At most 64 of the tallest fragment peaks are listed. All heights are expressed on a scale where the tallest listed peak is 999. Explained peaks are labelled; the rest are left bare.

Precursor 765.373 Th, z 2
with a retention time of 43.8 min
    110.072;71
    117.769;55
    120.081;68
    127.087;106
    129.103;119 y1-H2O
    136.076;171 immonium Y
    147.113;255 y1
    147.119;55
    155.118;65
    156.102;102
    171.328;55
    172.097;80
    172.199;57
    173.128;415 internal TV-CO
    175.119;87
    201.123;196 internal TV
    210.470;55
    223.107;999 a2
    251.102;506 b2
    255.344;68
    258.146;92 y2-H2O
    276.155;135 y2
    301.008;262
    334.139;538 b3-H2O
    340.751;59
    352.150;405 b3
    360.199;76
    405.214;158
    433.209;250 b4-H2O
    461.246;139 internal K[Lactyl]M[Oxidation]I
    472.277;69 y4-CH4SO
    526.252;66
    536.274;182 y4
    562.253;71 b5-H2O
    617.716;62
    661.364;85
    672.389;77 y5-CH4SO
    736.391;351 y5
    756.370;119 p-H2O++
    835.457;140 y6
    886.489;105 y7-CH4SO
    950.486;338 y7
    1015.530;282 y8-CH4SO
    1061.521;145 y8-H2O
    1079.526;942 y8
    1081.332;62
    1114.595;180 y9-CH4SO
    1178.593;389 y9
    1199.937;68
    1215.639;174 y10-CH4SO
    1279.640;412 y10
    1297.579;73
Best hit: SYTVEDVK[Lactyl]M[Oxidation]IEK
Reliability: 90%
Could also be: none
Formula: C66H108N14O25S
Calculated mass: 1528.7331 Da
Share of listed intensity explained: 81%
Backbone bonds with an ion: 9 of 11
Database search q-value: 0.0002
Protein: Allergen Cr-PI-like (LOC113214392, A0A6J1TCU3)
Measured neutral mass: 1528.731 Da
Order taken from the database: S1-Y2, M9-I10

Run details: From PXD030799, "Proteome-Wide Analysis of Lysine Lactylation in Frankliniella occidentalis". Material from Frankliniella sp. BIOUG14947-G11 was analysed. Recorded for this sample: material: whole insect; extract: anti-lactyllysine immunoaffinity enrichment. Proteins were cut into peptides with trypsin. Note that the data were acquired on Q Exactive HF with HCD fragmentation.